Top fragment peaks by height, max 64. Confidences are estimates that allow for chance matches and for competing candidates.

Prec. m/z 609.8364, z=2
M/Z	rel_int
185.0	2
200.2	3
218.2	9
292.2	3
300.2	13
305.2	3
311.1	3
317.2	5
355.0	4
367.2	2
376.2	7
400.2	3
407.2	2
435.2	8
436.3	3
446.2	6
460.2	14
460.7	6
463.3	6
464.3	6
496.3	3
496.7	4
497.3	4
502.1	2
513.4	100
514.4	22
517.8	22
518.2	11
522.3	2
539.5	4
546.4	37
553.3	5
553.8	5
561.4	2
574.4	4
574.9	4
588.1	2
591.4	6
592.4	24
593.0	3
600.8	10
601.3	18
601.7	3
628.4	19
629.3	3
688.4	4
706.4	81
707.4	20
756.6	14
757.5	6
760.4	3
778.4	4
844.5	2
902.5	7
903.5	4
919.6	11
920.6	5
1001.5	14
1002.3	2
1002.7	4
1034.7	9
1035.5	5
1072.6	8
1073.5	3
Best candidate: ALDYKDPVVAK
Confidence in the match: 0.99
Mods: none; Theoretical neutral mass: 1217.6656 Da; Explained intensity: 66%; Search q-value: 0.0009; Species: Prymnesium parvum; Precursor neutral mass: 1217.658 Da; Termini: one end was not made by the enzyme; Order taken from the database: A1-L2, P7-V8
Marked peaks: y5 at 513.4, b6 at 706.4, y9^2+ at 517.8, y5 M+1 at 514.4, b6 M+1 at 707.4, y6 at 628.4, b9 at 1001.5, y7 at 756.6, y8^2+ at 460.2, b3 at 300.2, y8 at 919.6, precursor-18^2+ at 600.8, y9 at 1034.7, y2 at 218.2, b10 at 1072.6, a4 at 435.2, b4 at 463.3, y7 M+1 at 757.5, b5 at 591.4, y8 M+1 at 920.6, y3 at 317.2, b6-18 at 688.4, b10 M+1 at 1073.5, y6 M+1 at 629.3, y5-17 at 496.3, y2-18 at 200.2, b9 M+1 at 1002.3

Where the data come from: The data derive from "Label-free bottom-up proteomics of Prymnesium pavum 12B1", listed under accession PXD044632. In terms of species, the sample is from Prymnesium parvum. The sample: strain: 12B1; material: lyophilized cell pellet; extract: tryptic peptides (urea/SDS lysate). Proteolysis was carried out with trypsin. Fragmentation was carried out by CID, with Orbitrap Fusion as the instrument. Fragment m/z values are accurate only to about 0.5.